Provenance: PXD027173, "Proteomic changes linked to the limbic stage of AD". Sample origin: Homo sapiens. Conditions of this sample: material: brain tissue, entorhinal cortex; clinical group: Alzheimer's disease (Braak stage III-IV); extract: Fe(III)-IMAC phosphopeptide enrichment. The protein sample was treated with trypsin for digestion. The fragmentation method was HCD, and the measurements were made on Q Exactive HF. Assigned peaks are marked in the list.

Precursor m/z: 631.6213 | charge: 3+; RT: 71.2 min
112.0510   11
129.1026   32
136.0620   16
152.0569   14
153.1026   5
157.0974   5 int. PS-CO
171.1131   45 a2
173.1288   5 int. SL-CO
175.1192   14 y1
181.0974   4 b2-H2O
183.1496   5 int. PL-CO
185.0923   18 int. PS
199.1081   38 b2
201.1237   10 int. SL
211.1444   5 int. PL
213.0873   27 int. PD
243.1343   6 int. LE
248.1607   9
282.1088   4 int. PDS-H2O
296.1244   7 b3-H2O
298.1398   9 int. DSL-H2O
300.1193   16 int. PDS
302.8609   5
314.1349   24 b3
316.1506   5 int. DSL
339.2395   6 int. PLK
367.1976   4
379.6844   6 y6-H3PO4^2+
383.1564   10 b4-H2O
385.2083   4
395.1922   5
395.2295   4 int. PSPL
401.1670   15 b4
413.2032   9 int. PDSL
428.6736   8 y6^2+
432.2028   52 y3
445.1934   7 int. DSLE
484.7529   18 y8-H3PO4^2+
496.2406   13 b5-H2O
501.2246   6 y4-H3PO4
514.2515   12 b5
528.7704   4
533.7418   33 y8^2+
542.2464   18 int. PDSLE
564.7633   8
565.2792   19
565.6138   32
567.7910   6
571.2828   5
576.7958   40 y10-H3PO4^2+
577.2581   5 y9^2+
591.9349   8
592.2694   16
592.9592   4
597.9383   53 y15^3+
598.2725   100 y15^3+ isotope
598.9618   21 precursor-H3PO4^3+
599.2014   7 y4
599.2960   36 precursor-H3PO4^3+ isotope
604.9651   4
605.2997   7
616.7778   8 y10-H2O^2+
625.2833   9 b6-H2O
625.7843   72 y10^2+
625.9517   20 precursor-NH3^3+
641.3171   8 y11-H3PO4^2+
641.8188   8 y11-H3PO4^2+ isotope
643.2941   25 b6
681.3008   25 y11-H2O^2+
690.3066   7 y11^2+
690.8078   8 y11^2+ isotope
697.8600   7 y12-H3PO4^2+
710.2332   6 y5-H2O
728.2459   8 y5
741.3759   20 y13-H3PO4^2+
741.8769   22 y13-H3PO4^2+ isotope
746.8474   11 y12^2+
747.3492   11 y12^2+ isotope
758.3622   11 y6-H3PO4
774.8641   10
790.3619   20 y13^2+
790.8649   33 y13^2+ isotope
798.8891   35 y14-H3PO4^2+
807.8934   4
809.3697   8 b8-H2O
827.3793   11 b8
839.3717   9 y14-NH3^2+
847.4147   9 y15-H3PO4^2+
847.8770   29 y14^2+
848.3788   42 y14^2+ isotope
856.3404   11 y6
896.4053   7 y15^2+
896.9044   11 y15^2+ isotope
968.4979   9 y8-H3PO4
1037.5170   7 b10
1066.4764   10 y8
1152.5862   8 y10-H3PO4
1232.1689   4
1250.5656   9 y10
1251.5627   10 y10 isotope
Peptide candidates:
* TPDSLEPSPLKES[+79.9663]PC[+57.0215]R 99%
PTMs: phosphorylation on S13 and carbamidomethylation on C15; Molecular formula: C76H126N21O31PS; Calculated monoisotopic mass: 1891.8387 Da; Precursor error: +1.8 ppm; Matched intensity: 84%; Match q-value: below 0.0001; Observed mass: 1891.842 Da